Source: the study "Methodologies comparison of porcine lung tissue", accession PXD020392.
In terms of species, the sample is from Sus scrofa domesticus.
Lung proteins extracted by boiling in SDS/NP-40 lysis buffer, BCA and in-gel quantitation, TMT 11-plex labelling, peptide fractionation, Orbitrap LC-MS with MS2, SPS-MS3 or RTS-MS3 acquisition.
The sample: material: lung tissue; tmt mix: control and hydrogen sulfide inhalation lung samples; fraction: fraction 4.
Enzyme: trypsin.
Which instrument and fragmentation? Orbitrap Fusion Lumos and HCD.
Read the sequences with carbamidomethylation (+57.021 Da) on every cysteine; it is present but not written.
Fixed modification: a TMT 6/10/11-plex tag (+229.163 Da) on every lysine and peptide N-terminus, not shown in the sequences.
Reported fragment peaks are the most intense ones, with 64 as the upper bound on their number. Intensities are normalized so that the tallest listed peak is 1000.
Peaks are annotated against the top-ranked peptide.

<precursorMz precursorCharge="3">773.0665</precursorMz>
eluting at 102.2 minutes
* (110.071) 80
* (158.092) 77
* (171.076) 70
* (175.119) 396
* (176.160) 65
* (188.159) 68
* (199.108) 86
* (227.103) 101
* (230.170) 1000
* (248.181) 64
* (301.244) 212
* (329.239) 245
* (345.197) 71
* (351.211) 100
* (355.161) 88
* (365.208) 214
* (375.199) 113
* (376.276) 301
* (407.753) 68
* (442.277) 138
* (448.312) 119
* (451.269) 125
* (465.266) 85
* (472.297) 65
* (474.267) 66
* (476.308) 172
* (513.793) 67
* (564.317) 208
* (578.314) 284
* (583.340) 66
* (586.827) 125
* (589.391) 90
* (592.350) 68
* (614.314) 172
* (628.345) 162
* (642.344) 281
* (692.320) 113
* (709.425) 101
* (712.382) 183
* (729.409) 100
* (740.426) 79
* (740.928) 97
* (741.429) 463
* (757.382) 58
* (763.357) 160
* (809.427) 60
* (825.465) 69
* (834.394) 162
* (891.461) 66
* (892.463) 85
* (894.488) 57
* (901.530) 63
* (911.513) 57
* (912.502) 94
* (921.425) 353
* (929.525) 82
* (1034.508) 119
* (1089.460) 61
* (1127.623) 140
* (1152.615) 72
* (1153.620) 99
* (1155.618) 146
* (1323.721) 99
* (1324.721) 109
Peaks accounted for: 175.119 is y(1), 375.199 is y(3), 692.320 is y(6), 763.357 is y(7), 834.394 is y(8), 921.425 is y(9), 1034.508 is y(10), 345.197 is b(1), 729.409 is b(4), 365.208 is b(4)²⁺, 929.525 is b(6), 465.266 is b(6)²⁺, 513.793 is b(7)²⁺, 1155.618 is b(8), 578.314 is b(8)²⁺, 642.344 is b(9)²⁺, 158.092 is y(1)-NH3, 583.340 is b(3)-NH3, 712.382 is b(4)-NH3, 825.465 is b(5)-NH3, 911.513 is b(6)-H2O, 912.502 is b(6)-NH3, 901.530 is a(6), 1127.623 is a(8), 355.161 is int PEQ, 230.170 is cleaved tag
ID: DRVEISPEQLSAASTEAER
Estimated probability: 99%
Could also be: none found
PTMs: only the fixed ones
Molecular formula: C93[13C]4H162N27[15N]O37
Mass error: +0.7 ppm
Share of listed intensity explained: 51%
Bonds covered: 12 of 18
Precursor neutral mass: 2316.178 Da
Residues the ladder does not order: R2-E4, I5-S6, S14-E16, A17-E18